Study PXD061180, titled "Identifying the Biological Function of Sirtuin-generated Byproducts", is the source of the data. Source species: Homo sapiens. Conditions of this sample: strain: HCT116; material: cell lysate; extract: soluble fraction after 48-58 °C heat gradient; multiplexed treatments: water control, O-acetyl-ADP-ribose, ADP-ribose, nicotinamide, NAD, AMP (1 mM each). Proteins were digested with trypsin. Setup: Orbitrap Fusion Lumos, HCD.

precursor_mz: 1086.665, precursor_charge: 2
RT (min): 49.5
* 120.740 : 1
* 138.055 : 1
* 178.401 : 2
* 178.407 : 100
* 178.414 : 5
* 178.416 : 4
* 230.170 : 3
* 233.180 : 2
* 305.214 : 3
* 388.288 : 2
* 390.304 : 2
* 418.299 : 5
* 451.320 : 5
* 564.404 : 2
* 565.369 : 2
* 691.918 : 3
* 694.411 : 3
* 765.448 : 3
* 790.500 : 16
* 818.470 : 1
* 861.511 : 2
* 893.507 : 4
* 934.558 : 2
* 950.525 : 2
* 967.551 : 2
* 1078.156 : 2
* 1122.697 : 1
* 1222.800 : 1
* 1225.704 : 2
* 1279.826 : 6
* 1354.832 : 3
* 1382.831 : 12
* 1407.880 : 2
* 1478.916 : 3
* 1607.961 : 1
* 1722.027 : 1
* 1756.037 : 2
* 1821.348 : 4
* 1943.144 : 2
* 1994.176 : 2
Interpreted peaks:
451.320  y1 +K[TMTpro]
564.404  y2 +L
790.500  y4 +PE
1222.800  y5 +K[TMTpro]
1279.826  y6 +G
1407.880  y7 +Q
1478.916  y8 +A
1607.961  y9 +E
418.299  b1 +[TMTpro]-L
565.369  b2 +F
694.411  b3 +E
765.448  b4 +A
893.507  b5 +Q
950.525  b6 +G
1382.831  b7 +K[TMTpro]
691.918  b7(2+)
1722.027  b10 +PEL
861.511  b10(2+)
390.304  a1
1354.832  a7
1078.156  precursor-NH3(2+)
305.214  whole tag
Putative IDs:
* [TMTpro]-LFEAQGK[TMTpro]PELK[TMTpro] | firm
Mods: a TMTpro tag on the N-terminus, a TMTpro tag on K7 and a TMTpro tag on K11 | Formula: C82[13C]21H169N17[15N]6O26 | Intensity explained: 38% | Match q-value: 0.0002 | Protein: p53 and DNA damage-regulated protein 1 (PDRG1, Q9NUG6) | Taxon: Homo sapiens | Residues whose order the peaks leave open: P8-E9